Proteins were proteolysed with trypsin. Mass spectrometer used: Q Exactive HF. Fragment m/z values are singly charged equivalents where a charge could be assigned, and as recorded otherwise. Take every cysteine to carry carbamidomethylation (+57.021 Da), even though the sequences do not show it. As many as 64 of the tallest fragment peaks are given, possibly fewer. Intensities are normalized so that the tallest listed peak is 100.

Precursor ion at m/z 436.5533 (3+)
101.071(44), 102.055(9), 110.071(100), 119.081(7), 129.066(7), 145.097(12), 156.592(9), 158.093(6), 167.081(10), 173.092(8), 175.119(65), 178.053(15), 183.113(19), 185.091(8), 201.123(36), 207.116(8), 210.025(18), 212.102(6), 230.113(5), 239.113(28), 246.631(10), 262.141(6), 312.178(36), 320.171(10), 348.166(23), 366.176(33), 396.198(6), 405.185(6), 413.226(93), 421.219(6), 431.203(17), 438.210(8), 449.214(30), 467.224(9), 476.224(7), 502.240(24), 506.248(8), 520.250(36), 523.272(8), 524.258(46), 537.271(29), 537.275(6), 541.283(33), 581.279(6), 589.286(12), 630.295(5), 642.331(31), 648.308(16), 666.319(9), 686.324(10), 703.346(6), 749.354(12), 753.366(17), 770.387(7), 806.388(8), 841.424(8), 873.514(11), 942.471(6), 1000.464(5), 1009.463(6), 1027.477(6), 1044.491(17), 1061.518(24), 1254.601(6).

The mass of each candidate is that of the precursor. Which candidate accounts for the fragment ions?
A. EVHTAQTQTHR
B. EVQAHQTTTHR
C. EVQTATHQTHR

Answer: A (EVHTAQTQTHR).

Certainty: near certain
Matched peaks:
m/z 175.12: y1+
m/z 312.18: y2+
m/z 156.59: y2++
m/z 413.23: y3+
m/z 207.12: y3++
m/z 541.28: y4+
m/z 642.33: y5+
m/z 770.39: y6+
m/z 841.42: y7+
m/z 421.22: y7++
m/z 942.47: y8+
m/z 366.18: b3+
m/z 467.22: b4+
m/z 666.32: b6+
m/z 158.09: y1-NH3+
m/z 396.20: y3-NH3+
m/z 523.27: y4-H2O+
m/z 524.26: y4-NH3+
m/z 262.14: y4-H2O++
m/z 753.37: y6-NH3+
m/z 1061.52: y9-H2O+
m/z 348.17: b3-H2O+
m/z 449.21: b4-H2O+
m/z 520.25: b5-H2O+
m/z 648.31: b6-H2O+
m/z 749.35: b7-H2O+
m/z 102.06: a1+
m/z 201.12: a2+
m/z 145.10: internal-TA-CO
m/z 173.09: internal-TA
m/z 212.10: internal-QT-H2O
m/z 230.11: internal-QT
m/z 239.11: internal-HT
m/z 438.21: internal-HTAQ
m/z 101.07: immonium Q
m/z 110.07: immonium H